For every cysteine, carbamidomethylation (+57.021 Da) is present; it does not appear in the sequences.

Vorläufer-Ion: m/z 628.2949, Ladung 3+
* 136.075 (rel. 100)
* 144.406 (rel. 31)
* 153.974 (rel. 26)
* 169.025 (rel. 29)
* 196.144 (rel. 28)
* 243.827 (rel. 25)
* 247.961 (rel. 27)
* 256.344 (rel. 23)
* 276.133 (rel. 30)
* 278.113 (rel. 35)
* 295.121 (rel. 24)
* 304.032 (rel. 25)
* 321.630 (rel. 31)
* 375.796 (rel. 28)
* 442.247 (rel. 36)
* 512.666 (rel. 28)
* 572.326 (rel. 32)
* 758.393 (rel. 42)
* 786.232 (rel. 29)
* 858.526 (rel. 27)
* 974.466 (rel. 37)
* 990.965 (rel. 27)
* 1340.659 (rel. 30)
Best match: YNNFQLETDGEHFLR
Confidence: probable
Other contenders: none
Mods: none
Calculated monoisotopic mass: 1881.8646 Da
Intensity explained: 33%
Measured neutral mass: 1881.863 Da
Order not shown by the fragments: Y1-N2, N3-E7, T8-D9, G10-E11, H12-R15
What each peak is: {"immonium Y": 136.075, "b2": 278.113, "y4": 572.326, "y6": 758.393, "y8": 974.466}

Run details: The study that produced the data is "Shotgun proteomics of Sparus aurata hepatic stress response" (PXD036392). The origin of the sample is Sparus aurata. Experimental condition: material: liver; trial: net handling; time: 45 days. The digesting enzyme was trypsin. Instrument: Q Exactive.